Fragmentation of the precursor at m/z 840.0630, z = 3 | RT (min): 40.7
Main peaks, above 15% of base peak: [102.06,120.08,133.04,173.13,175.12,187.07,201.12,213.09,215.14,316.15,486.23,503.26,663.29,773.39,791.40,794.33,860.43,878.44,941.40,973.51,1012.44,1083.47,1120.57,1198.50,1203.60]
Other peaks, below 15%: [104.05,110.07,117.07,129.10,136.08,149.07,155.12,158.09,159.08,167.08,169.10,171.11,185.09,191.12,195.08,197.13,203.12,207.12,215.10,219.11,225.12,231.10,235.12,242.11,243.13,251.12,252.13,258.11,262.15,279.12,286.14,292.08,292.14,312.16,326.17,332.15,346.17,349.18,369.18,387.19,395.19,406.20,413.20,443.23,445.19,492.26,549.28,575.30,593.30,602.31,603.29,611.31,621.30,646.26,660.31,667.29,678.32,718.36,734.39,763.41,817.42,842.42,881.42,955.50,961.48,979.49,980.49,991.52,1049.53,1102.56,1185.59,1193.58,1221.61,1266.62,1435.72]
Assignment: ELGSPHGISLETVDAAFMC[Carbamidomethyl]PGSSR - 99%
Elemental formula: C106H168N30O37S2
Monoisotopic mass: 2517.1628 Da
Precursor mass error: +1.7 ppm
Bond coverage: 20 of 23
Protein: Hemopexin (HPX, F6X1I8)
Species: Equus caballus
Residues whose order the peaks leave open: E1-L2, G3-S4, P5-H6
Annotation: a1 at 102.06 | immonium M at 104.05 | immonium H at 110.07 | immonium F at 120.08 | immonium C(cam) at 133.04 | y1-NH3 at 158.09 | DA-CO internal at 159.08 | SP-H2O internal at 167.08 | LG internal at 171.11 | IS-CO internal at 173.13 | y1 at 175.12 | SP internal at 185.09 | DA internal at 187.07 | AF-CO internal at 191.12 | IS internal at 201.12 | PH-CO internal at 207.12 | ET-H2O internal at 213.09 | VD internal at 215.10 | a2 at 215.14 | AF internal at 219.11 | b2-H2O at 225.12 | ET internal at 231.10 | PH internal at 235.12 | GSP internal at 242.11 | b2 at 243.13 | FM-CO internal at 251.12 | y5++ at 252.13 | DAA internal at 258.11 | y2 at 262.15 | FM internal at 279.12 | VDA internal at 286.14 | MC[Carbamidomethyl] internal at 292.08 | PHG internal at 292.14 | TVD internal at 316.15 | y6++ at 332.15 | y3 at 349.18 | b4-H2O at 369.18 | b4 at 387.19 | y4 at 406.20 | ETVD internal at 445.19 | y5-NH3 at 486.23 | PHGIS internal at 492.26 | y5 at 503.26 | a6 at 593.30 | b12-H2O++ at 602.31 | b6-H2O at 603.29 | b12++ at 611.31 | b6 at 621.30 | y6-NH3 at 646.26 | b7-H2O at 660.31 | y6 at 663.29 | b7 at 678.32 | b14++ at 718.36 | a8 at 763.41 | b8-H2O at 773.39 | b8 at 791.40 | y7 at 794.33 | b9-H2O at 860.43 | b9 at 878.44 | y8 at 941.40 | b10-H2O at 973.51 | b10 at 991.52 | y9 at 1012.44 | y10 at 1083.47 | b11-H2O at 1102.56 | b11 at 1120.57 | y11 at 1198.50 | b12-H2O at 1203.60 | b12 at 1221.61 | b14 at 1435.72

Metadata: Source species: Equus caballus. Sample details: material: synovial fluid; extract: native (no depletion). Proteins were subjected to digestion with trypsin. Instrument of acquisition: Q Exactive.